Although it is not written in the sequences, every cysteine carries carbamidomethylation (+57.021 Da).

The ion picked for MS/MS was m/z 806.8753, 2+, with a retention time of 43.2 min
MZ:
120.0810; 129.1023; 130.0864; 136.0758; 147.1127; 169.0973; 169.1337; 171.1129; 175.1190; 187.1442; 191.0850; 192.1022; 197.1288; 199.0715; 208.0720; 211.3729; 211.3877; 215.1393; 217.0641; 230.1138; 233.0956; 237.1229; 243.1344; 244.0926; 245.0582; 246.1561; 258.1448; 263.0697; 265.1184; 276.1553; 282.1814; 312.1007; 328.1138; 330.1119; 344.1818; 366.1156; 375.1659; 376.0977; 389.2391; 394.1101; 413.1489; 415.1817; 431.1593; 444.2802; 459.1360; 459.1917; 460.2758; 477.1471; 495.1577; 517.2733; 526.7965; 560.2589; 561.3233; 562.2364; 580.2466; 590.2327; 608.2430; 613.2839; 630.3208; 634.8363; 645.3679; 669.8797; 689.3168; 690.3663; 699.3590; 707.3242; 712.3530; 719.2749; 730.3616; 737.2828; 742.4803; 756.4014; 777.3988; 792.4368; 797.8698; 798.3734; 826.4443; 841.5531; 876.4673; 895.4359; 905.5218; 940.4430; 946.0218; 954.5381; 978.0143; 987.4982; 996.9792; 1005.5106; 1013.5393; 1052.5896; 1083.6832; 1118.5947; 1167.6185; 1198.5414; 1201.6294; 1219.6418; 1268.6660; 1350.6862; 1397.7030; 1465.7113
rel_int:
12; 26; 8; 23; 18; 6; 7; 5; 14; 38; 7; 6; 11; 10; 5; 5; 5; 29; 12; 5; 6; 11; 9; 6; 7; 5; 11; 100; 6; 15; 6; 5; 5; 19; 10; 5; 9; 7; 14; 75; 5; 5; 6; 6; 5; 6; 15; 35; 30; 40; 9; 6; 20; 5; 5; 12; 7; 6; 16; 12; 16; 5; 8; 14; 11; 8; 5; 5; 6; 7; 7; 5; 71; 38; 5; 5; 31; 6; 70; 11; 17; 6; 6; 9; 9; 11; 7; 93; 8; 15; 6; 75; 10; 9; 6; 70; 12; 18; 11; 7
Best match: M[+15.9949]DMTLEVSETALEK (0.99)
Elemental formula: C66H113N15O27S2
Calculated mass: 1611.7372 Da
Error: -0.7 ppm
Source protein: Chaperone protein ClpB (clpB1, Q0K9H5)
Position in protein: 791-804
Protein's organism: Cupriavidus necator
Annotated peaks:
m/z 263.07: b2
m/z 1005.51: y9
m/z 394.11: b3
m/z 1118.59: y10
m/z 777.40: y7
m/z 876.47: y8
m/z 1219.64: y11
m/z 187.14: internal-TL-CO
m/z 477.15: b4-H2O
m/z 495.16: b4
m/z 215.14: internal-TL
m/z 129.10: y1-H2O
m/z 561.32: y5
m/z 330.11: b3-CH4SO
m/z 1350.69: y12
m/z 147.11: y1
m/z 276.16: y2
m/z 460.28: y4
m/z 690.37: y6
m/z 389.24: y3
m/z 590.23: b5-H2O
m/z 258.14: y2-H2O
m/z 987.50: y9-H2O
m/z 197.13: internal-TL-H2O
m/z 199.07: b2-CH4SO
m/z 344.18: internal-TLE
m/z 243.13: internal-LE
m/z 130.09: y1-NH3
m/z 1465.71: y13
m/z 737.28: b6
m/z 245.06: b2-H2O
m/z 608.24: b5
m/z 376.10: b3-H2O
m/z 233.10: internal-MT
m/z 1201.63: y11-H2O
m/z 431.16: b4-CH4SO
m/z 719.27: b6-H2O
m/z 798.37: p-H2O++ isotope
m/z 580.25: a5
m/z 797.87: p-H2O++
m/z 366.12: a3

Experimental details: Sampled organism(s): Cupriavidus necator H16. Conditions of this sample: strain: H16 (DSM 428); genome: GCA_000009285.2; material: whole cells; setting: chemostat steady state; medium: minimal medium, ammonium limitation (fructose carbon source); dilution rate: 0.20 per hour. Enzymatic digestion was performed using trypsin. Peptides were fragmented with HCD and the spectra were recorded on Q Exactive HF.